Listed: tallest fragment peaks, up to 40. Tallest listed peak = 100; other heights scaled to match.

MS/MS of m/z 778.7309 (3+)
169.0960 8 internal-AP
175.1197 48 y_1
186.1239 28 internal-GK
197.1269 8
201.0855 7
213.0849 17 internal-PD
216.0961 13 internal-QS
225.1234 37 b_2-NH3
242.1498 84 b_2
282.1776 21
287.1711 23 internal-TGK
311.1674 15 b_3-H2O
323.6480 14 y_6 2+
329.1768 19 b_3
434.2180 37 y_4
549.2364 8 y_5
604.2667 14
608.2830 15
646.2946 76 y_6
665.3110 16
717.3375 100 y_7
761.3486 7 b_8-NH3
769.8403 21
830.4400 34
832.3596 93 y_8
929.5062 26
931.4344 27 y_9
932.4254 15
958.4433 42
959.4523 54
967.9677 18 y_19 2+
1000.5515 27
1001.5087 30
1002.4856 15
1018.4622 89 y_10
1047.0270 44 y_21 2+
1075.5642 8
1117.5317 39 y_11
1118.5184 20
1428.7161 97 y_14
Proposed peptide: LQSAGYTGKPTIVSVDAPDMAGR
Probability correct: 99%
Modified residues: none; Mass error: +1.0 ppm; Explained intensity: 72%; Backbone bonds with an ion: 13 of 22; From protein: non-specific serine/threonine protein kinase (FRAAL6755, Q0RB10); Location: 437-459; Measured neutral mass: 2333.171 Da

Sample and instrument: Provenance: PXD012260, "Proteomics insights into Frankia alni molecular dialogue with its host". Material from Frankia alni ACN14a was analysed. Experimental condition: strain: ACN14a. The digest was prepared with trypsin. Instrument: Q Exactive.